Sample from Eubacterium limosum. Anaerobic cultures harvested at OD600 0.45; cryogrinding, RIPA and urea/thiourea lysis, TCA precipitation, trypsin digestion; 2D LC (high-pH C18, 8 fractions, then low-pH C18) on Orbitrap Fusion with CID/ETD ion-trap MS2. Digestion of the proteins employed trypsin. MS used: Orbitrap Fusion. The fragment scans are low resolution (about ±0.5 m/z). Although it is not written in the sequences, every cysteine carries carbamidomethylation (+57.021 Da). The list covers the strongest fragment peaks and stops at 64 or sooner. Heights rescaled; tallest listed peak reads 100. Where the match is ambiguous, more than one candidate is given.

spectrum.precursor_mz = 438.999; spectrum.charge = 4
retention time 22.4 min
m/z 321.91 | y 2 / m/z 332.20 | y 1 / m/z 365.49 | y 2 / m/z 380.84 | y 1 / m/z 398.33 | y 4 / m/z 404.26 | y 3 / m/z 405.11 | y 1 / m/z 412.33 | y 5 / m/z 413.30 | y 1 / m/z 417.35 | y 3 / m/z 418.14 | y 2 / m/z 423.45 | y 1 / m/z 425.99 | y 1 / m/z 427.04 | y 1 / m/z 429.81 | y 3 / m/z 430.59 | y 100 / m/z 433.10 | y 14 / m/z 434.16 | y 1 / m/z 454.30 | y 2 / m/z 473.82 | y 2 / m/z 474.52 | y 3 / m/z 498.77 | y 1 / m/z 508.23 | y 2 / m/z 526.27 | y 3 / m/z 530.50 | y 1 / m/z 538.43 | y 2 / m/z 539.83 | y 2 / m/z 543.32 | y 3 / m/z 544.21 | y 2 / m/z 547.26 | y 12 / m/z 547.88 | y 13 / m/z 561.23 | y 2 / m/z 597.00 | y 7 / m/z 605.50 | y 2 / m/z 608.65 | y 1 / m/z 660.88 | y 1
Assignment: AGLHAKPASLFVQTANK (very high, 99%)
Molecular formula: C79H129N23O22; Theoretical neutral mass: 1751.9683 Da; Intensity explained: 24%; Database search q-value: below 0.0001; Observed mass: 1751.967 Da
Ions assigned: {"404.26": "y7 2+", "417.35": "b9 2+", "433.10": "y4", "434.16": "y4 13C", "473.82": "b10 2+", "538.43": "b11-H2O 2+", "543.32": "y5-H2O", "544.21": "y5-H2O 13C", "547.26": "b11 2+", "597.00": "b12 2+"}